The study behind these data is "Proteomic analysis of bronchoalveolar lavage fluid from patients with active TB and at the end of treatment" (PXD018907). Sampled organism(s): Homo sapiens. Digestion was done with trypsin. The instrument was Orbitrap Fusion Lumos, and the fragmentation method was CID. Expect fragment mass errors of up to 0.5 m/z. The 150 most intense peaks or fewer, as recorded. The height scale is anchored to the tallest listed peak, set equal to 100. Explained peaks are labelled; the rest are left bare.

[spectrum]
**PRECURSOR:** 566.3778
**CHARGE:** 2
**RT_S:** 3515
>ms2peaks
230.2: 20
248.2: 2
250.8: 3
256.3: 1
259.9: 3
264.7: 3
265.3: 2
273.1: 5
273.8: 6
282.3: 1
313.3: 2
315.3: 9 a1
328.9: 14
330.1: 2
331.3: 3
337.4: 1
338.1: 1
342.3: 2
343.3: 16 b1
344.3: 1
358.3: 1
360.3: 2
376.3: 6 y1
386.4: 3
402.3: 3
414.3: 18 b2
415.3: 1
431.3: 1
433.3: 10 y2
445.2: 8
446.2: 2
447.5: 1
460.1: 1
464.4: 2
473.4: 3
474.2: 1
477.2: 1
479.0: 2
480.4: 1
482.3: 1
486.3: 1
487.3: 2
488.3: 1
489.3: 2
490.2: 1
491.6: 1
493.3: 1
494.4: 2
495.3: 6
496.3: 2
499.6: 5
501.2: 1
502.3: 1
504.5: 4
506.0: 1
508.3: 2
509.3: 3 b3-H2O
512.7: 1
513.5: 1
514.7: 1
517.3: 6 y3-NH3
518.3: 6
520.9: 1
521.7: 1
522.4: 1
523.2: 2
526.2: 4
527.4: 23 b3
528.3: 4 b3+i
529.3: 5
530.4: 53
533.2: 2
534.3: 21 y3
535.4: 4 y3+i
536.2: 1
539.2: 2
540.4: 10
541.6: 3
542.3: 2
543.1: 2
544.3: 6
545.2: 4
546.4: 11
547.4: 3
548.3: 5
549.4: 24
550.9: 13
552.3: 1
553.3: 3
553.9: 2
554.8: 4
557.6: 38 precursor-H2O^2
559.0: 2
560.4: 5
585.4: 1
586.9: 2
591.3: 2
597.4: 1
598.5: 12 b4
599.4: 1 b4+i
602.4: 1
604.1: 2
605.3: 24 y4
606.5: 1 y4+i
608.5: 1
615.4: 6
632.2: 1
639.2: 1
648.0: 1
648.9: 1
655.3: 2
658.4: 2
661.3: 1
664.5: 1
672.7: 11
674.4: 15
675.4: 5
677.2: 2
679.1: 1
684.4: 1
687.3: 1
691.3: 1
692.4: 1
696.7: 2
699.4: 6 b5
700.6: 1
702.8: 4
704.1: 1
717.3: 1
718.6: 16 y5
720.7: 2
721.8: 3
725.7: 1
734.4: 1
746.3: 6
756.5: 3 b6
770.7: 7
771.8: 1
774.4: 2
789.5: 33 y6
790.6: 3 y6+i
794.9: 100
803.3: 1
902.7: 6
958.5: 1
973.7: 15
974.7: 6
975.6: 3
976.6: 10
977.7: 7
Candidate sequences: {"(tmt)-IAIATGK(tmt)": "99%"}
Chemical formula: C46[13C]8H96N10[15N]2O13
Precursor error: -1.6 ppm
Share of listed intensity explained: 31%
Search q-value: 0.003
Protein: Pro-cathepsin H (CTSH, P09668)
Protein's organism: Homo sapiens
Cleavage: one end was not made by the enzyme
Order not fixed by the main ion series: none